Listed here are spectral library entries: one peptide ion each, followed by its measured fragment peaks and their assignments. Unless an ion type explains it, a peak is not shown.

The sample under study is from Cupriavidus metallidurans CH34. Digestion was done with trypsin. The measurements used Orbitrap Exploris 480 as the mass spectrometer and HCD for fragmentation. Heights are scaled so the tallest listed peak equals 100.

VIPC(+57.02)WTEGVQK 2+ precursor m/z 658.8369
147.1125   19 [y1]
157.0972   4 [internal-GV]
159.0917   6 [imm. W]
185.1647   100 [a2]
213.1595   19 [b2]
230.0950   45 [internal-PC(+57.02)-CO]
257.1601   12 [y2-H2O]
258.0905   76 [internal-PC(+57.02)]
258.1424   19 [y2-NH3]
275.1718   13 [y2]
319.1215   7 [internal-C(+57.02)W-CO]
347.1192   4 [internal-C(+57.02)W]
431.2612   23 [y4]
444.1683   16 [internal-PC(+57.02)W]
504.2359   10 [y8 2+]
544.2493   5 [y9-NH3 2+]
545.2205   5 [internal-PC(+57.02)WT]
552.7604   89 [y9 2+]
560.3069   19 [y5]
661.3502   38 [y6]
674.2614   7 [internal-PC(+57.02)WTE]
731.2822   14 [internal-PC(+57.02)WTEG]
847.4312   73 [y7]
990.4404   4 [y8-NH3]
1007.4597   57 [y8]
1086.5001   5 [y9-H2O]
1104.5105   59 [y9]
Reliability: 99%

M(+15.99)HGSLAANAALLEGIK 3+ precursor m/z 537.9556
221.1026   20 [b2-CH4SO]
257.1255   22 [internal-AAN]
285.1020   31 [b2]
300.1545   36 [internal-LEG]
307.1426   14 [b6 2+]
317.2170   63 [y3]
342.1246   15 [b3]
342.6608   25 [b7 2+]
399.6806   14 [b8 2+]
413.2393   21 [internal-LLEG]
428.2430   19 [y4-H2O]
429.1537   24 [b4]
435.2015   14 [b9 2+]
446.2600   53 [y4]
514.2457   15 [a5]
524.2307   24 [b5-H2O]
542.2383   38 [b5]
549.2745   19 [b6-CH4SO]
559.3458   85 [y5]
613.2751   100 [b6]
620.3149   19 [b7-CH4SO]
672.4297   91 [y6]
684.3113   72 [b7]
743.4678   65 [y7]
798.3536   38 [b8]
814.5031   34 [y8]
928.5432   15 [y9]
940.4357   13 [b10]
Reliability: 99%

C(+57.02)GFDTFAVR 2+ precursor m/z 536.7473
120.0806   100 [imm. F]
133.0429   20 [a1]
158.0918   9 [y1-NH3]
175.1187   42 [y1]
190.0647   8 [a2]
218.0592   22 [b2]
345.2249   8 [y3]
365.1263   8 [b3]
492.2931   10 [y4]
593.3400   26 [y5]
708.3680   30 [y6]
855.4349   16 [y7]
912.4599   17 [y8]
Reliability: 99%

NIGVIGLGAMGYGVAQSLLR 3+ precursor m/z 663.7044
157.0969   5 [internal-GV]
158.0928   7 [y1-NH3]
171.1125   11 [internal-IG]
175.1188   29 [y1]
183.1131   11 [internal-SL-H2O]
193.0973   10 [internal-GY-CO]
200.1032   7 [internal-AQ]
200.1391   73 [a2]
201.1227   5 [internal-SL]
221.0919   9 [internal-GY]
228.1342   59 [b2]
242.1492   11 [internal-LGA]
270.1808   7 [internal-IGV]
271.1763   9 [y2-NH3]
278.1143   5 [internal-GYG]
285.1552   30 [b3]
288.2020   11 [y2]
299.1702   10 [internal-VAQ]
356.2317   6 [a4]
384.2202   20 [b4]
401.2884   8 [y3]
488.3206   26 [y4]
537.3000   5 [b6-NH3]
554.3268   5 [b6]
599.3502   6 [y5-NH3]
616.3773   29 [y5]
652.8430   5 [y13-H2O 2+]
687.4139   100 [y6]
724.4382   8 [b8]
786.4843   19 [y7]
795.4718   8 [b9]
826.4772   6 [y8-NH3]
843.5037   74 [y8]
966.5140   6 [b11-NH3]
983.5305   8 [b11]
1006.5657   15 [y9]
1063.5879   54 [y10]
1194.6270   19 [y11]
Reliability: 99%